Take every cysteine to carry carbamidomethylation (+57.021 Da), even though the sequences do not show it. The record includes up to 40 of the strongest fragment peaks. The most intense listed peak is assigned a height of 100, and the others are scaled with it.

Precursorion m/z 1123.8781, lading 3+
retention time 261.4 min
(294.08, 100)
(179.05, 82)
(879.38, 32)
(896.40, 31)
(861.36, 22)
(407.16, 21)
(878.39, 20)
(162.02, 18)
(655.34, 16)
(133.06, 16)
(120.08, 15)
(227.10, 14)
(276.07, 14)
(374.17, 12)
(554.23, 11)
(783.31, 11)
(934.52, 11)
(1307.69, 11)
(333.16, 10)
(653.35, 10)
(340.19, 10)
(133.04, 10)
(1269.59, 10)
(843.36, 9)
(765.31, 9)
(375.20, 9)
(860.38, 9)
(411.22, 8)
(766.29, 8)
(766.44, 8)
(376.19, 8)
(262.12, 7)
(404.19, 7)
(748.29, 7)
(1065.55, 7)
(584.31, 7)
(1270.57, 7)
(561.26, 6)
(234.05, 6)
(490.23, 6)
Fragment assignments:
- y1, 179.05
- y2, 294.08
- y3, 407.16
- y4, 554.23
- b7, 783.31
- b8, 896.40
- y2-H2O, 276.07
- b7-H2O, 765.31
- b7-NH3, 766.29
- b8-H2O, 878.39
- b8-NH3, 879.38
- internal PE, 227.10
- internal NF, 262.12
- internal ANF, 333.16
- internal EIP, 340.19
- internal PEF, 374.17
- internal NFL, 375.20
- internal AANF, 404.19
- internal IAPE, 411.22
- internal PEFPI, 584.31
- internal PEIALE, 653.35
- internal PEFPIA, 655.34
- immonium F, 120.08
- immonium C(cam), 133.04
Peptide call: YTNSSTEIPEFPIAPEIALELLMAANFLDC
ID confidence: 60%
Other candidates: none in contention

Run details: Derived from Homo sapiens. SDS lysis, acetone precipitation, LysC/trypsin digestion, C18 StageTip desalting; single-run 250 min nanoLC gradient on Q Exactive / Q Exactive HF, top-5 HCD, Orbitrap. Recorded for this sample: material: cell line; strain: PEO1. Frag. method: HCD.